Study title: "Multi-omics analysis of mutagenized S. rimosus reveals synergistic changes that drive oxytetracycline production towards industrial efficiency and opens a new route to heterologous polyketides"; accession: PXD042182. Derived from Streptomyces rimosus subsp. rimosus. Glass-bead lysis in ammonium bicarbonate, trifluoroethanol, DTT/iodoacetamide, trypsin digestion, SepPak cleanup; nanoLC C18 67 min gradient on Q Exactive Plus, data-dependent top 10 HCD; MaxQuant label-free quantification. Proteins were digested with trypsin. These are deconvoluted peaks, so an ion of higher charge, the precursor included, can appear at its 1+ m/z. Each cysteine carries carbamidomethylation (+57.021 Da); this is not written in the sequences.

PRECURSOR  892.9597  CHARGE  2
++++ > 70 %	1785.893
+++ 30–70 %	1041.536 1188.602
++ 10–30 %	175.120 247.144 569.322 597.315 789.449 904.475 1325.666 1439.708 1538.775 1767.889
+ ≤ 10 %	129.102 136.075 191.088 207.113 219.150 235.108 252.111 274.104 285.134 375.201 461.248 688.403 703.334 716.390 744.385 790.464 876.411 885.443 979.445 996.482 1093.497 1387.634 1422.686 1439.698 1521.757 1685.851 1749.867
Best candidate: VFVNHFHDTSLIAER, 0.99
Explained intensity: 61%
Backbone bonds with an ion: 11 of 14
Observed mass: 1783.905 Da
Order not shown by the fragments: S10-I12, A13-E14
What each peak is:
175.120 → y1
219.150 → a2
247.144 → b2
252.111 → internal-NH
285.134 → internal-HF
375.201 → y3
569.322 → a5
597.315 → b5
688.403 → y6
716.390 → a6
744.385 → b6
789.449 → y7
904.475 → y8
979.445 → b8-NH3
996.482 → b8
1041.536 → y9
1188.602 → y10
1325.666 → y11
1422.686 → y12-NH3
1439.698 → y12
1521.757 → y13-NH3
1538.775 → y13
1685.851 → y14